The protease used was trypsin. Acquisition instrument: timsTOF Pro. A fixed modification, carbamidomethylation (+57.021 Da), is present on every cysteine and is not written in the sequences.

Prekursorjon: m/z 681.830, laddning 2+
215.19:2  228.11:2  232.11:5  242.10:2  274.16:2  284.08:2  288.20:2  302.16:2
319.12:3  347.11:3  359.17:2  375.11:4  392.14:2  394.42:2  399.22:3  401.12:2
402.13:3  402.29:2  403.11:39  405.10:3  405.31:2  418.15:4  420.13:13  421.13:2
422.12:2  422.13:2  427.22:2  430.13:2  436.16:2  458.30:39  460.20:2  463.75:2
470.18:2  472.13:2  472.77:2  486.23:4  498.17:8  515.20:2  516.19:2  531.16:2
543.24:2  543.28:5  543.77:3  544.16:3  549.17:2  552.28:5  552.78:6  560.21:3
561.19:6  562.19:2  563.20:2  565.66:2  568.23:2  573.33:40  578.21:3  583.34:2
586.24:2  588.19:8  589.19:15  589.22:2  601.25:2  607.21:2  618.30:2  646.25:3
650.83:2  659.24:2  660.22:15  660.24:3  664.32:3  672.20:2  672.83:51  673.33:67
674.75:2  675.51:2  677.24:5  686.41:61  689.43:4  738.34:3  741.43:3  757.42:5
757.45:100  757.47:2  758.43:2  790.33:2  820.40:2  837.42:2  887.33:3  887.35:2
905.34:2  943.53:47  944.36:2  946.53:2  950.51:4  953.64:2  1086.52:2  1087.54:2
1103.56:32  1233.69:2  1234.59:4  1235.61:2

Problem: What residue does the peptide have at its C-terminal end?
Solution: Arginine, i.e. R.

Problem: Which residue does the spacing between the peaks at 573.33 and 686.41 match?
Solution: A residue mass of 113.08, that of leucine or isoleucine (L/I), matches the observed gap of 113.08.

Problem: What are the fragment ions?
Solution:
- 232.11: a2
- 242.10: b2-H2O
- 288.20: y2
- 319.12: int. CW-CO
- 347.11: int. CW
- 392.14: a3
- 399.22: int. LDGL
- 402.13: b3-H2O
- 403.11: b3-NH3
- 418.15: int. CWA
- 420.13: b3
- 458.30: y4
- 463.75: y8-NH3^2
- 486.23: int. WALD
- 543.28: y9-H2O^2
- 543.77: y9-NH3^2
- 552.28: y9^2
- 552.78: y9^2 isotope
- 573.33: y5
- 588.19: b4-H2O
- 589.19: b4-NH3
- 659.24: b5-H2O
- 660.22: b5-NH3
- 672.83: precursor-H2O^2
- 673.33: precursor-H2O^2 isotope
- 677.24: b5
- 686.41: y6
- 757.45: y7
- 790.33: b6
- 887.35: b7-H2O
- 905.34: b7
- 943.53: y8
- 944.36: b8-H2O
- 1086.52: y9-NH3
- 1103.56: y9
- 1234.59: y10

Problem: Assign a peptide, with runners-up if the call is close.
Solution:
- QMCWALDGLLR	99%

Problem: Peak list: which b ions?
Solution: b3, b5, b6 and b7.

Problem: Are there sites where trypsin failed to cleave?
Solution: Zero missed sites.

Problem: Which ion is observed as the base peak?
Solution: That's y7 at m/z 757.45, in other words the last 7 residues (ALDGLLR), charge 1+.